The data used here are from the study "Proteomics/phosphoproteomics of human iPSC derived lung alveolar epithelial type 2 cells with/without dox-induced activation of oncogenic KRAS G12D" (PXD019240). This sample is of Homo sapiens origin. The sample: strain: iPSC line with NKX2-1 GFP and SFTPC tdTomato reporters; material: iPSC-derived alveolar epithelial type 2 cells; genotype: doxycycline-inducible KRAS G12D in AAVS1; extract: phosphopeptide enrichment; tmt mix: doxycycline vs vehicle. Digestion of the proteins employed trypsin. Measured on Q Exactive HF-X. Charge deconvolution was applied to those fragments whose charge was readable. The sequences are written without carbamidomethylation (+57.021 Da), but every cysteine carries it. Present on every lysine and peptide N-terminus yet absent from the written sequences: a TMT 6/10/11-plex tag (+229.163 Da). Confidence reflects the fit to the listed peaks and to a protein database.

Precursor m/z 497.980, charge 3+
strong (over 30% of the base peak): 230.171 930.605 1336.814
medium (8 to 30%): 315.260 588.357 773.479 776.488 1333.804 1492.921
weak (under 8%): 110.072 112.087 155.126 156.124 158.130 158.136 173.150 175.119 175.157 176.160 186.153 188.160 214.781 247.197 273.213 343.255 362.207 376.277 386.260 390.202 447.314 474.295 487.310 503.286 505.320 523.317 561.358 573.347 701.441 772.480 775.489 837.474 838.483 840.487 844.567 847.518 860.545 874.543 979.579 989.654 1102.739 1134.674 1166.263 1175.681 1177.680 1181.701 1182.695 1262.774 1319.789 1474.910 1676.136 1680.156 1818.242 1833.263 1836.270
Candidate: CLKANAK (prob. 0.90)
PTMs: only the fixed ones
Formula: C57[13C]12H121N14[15N]3O16S
Calculated monoisotopic mass: 1490.9212 Da
Matched intensity: 17%
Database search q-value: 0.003
From protein: Integrin beta-1 (ITGB1, P05556)
Organism: Homo sapiens
Measured neutral mass: 1490.918 Da
Peak assignments: 376.277 is y1, 447.314 is y2, 561.358 is y3, 989.654 is y5, 1102.739 is y6, 390.202 is b1, 503.286 is b2, 860.545 is b3, 523.317 is b5++, 362.207 is a1, 230.171 is tag ion